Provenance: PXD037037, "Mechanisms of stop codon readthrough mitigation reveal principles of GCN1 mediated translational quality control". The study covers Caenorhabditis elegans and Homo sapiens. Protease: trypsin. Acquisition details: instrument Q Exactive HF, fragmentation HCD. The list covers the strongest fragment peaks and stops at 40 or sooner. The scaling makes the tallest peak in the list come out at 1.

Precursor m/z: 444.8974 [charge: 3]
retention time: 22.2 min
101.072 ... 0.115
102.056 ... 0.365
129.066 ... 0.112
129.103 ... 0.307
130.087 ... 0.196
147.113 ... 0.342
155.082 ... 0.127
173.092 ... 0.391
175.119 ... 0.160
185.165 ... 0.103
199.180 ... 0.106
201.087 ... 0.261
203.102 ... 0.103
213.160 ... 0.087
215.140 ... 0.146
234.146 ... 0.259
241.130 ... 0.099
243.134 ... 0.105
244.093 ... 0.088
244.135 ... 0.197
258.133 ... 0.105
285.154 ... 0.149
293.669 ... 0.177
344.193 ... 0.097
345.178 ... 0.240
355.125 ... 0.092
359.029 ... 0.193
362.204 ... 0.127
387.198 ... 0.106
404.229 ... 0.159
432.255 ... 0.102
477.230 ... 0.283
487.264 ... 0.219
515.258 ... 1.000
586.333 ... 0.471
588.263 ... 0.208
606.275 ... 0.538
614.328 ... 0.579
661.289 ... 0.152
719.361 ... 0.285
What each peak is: 147.113 y1 +K; 234.146 y2 +S; 362.204 y3 +Q; 477.230 y4 +D; 606.275 y5 +E; 719.361 y6 +L; 387.198 b3 +TRE; 515.258 b4 +Q; 258.133 b4 2+; 614.328 b5 +V; 129.103 y1-H2O; 130.087 y1-NH3; 344.193 y3-H2O; 345.178 y3-NH3; 173.092 y3-NH3 2+; 588.263 y5-H2O; 241.130 b2-NH3; 487.264 a4; 586.333 a5; 185.165 internal VL-CO; 213.160 internal VL; 215.140 internal LE-CO; 243.134 internal LE; 244.093 internal DQ; 101.072 imm Q; 102.056 imm E
Assignment: TREQVLEDQSK
Chance of being right: 99%
Formula: C54H93N17O22
Error: +1.7 ppm
Protein match: Myosin-4 (unc-54, P02566)
Protein positions: 15-25
Taxon: Caenorhabditis elegans